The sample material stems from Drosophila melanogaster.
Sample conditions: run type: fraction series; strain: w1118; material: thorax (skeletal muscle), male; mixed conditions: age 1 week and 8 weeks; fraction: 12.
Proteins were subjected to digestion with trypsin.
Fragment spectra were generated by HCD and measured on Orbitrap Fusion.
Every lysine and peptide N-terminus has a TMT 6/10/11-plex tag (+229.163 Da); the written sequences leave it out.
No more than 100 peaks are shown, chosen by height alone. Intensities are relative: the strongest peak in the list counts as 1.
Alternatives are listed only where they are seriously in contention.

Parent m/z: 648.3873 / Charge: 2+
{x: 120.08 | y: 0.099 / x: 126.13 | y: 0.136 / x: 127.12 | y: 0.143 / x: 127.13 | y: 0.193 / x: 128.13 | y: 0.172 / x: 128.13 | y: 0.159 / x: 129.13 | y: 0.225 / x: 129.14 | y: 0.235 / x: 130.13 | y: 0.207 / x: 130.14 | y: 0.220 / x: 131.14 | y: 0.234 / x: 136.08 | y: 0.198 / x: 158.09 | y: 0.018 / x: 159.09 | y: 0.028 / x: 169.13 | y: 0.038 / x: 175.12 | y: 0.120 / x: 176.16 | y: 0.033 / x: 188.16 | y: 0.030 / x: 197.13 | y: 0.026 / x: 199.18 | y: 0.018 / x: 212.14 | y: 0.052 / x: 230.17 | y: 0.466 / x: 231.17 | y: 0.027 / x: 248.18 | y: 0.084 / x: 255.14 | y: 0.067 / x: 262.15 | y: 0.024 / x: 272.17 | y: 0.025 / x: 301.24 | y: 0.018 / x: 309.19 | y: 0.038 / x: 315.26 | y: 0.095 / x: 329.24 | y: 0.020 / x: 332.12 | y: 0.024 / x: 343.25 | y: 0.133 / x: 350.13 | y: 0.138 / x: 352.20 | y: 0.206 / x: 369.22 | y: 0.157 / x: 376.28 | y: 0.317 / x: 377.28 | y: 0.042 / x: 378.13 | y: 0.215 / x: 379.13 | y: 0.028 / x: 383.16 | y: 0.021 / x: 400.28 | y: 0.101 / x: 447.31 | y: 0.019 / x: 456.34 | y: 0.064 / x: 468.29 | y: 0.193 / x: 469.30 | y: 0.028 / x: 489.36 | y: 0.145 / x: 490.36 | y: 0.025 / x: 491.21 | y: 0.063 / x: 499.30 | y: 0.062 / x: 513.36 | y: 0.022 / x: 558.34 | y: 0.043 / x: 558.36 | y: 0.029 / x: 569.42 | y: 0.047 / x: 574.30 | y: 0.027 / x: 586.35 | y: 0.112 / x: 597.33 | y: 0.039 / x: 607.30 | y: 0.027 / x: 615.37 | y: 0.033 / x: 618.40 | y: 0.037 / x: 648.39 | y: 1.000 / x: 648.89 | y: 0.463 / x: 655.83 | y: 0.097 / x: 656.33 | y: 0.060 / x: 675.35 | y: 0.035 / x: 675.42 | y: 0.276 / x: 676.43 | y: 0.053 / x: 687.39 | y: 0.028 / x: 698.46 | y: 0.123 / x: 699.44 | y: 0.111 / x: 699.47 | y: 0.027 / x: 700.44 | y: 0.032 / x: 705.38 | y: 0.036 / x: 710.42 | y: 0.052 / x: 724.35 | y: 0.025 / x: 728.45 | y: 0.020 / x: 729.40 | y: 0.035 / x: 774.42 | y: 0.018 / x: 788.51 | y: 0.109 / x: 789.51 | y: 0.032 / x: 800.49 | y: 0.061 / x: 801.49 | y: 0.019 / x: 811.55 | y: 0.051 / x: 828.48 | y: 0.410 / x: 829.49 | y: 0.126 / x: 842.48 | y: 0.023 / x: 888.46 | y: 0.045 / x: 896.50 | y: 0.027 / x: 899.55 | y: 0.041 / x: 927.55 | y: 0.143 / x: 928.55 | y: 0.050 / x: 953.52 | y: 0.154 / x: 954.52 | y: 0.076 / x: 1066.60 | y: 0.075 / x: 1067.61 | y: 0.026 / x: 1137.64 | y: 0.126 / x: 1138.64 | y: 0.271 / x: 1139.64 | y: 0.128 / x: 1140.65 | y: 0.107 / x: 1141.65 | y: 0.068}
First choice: LGWLEVPPR
P(correct): 99%
Mods: only the fixed ones | Elemental formula: C59[13C]4H99N14[15N]O14 | Mass error: +0.0 ppm | Matched intensity: 62% | Backbone bonds with an ion: 8 of 8 | Protein match: LD15494p (Dmel\CG6321, Q9VTD9) | Protein's organism: Drosophila melanogaster | Measured neutral mass: 1294.760 Da
Peak labels:
126.13	tag reporter
127.12	tag reporter
127.13	tag reporter
128.13	tag reporter
128.13	tag reporter
129.13	tag reporter
129.14	tag reporter
130.13	tag reporter
130.14	tag reporter
131.14	tag reporter
158.09	y1-NH3
159.09	imm W
175.12	y1
230.17	whole tag
231.17	whole tag isotope
255.14	y2-NH3
272.17	y2
315.26	a1
343.25	b1
352.20	y3-NH3
369.22	y3
400.28	b2
468.29	y4
469.30	y4 isotope
558.36	a3
586.35	b3
597.33	y5
648.39	p++
648.89	p++ isotope
699.44	b4
700.44	b4 isotope
710.42	y6
800.49	a5
801.49	a5 isotope
828.48	b5
829.49	b5 isotope
896.50	y7
899.55	a6
927.55	b6
928.55	b6 isotope
953.52	y8
954.52	y8 isotope